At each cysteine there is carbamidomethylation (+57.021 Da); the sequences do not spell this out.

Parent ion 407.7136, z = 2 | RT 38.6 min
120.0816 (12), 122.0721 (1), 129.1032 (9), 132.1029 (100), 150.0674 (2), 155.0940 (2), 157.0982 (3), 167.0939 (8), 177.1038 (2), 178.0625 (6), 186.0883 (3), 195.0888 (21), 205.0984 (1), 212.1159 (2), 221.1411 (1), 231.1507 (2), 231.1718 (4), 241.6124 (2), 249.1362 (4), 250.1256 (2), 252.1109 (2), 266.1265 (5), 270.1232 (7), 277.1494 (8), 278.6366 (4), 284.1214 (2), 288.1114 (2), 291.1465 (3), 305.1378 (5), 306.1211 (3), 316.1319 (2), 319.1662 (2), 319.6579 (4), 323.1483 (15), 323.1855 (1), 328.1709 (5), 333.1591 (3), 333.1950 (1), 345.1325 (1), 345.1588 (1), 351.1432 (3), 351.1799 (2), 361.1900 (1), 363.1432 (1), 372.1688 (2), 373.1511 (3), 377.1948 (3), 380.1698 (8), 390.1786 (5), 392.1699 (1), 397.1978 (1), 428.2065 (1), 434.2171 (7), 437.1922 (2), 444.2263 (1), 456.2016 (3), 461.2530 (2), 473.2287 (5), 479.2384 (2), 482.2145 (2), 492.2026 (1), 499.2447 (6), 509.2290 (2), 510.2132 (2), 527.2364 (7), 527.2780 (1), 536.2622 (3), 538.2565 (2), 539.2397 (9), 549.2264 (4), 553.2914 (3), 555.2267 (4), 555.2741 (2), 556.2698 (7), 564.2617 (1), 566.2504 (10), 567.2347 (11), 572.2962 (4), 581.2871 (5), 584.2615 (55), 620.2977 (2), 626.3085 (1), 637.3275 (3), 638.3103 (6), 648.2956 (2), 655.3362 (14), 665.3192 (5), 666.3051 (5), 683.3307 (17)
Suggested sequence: GHQGFGVL (very strong, 99%)
Calculated mass: 813.4133 Da | Precursor mass error: -0.8 ppm | Intensity explained: 68% | Bonds covered: 6 of 7 | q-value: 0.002 | Precursor neutral mass: 813.413 Da | Specificity: one end was not made by the enzyme | Order not fixed by the main ion series: G1-H2
Labelled peaks:
ion	m/z
y1	132.1029
y2	231.1718
b2	195.0888
b3	323.1483
b4	380.1698
b5	527.2364
b6	584.2615
b7	683.3307
b3-H2O	305.1378
b3-NH3	306.1211
b4-NH3	363.1432
b5-H2O	509.2290
b5-NH3	510.2132
b6-H2O	566.2504
b6-NH3	567.2347
b6-NH3++	284.1214
b7-H2O	665.3192
b7-NH3	666.3051
a2	167.0939
a5	499.2447
a6	556.2698
a7	655.3362
int. GV-CO	129.1032
int. GV	157.0982
int. GF-CO	177.1038
int. QG	186.0883
int. GF	205.0984
int. HQ	266.1265
int. QGF	333.1591
int. GFGV	361.1900
int. QGFG	390.1786
immonium F	120.0816

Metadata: Proteins were proteolysed with trypsin. The mass spectrometer used was Orbitrap Exploris 480, with HCD as the fragmentation method.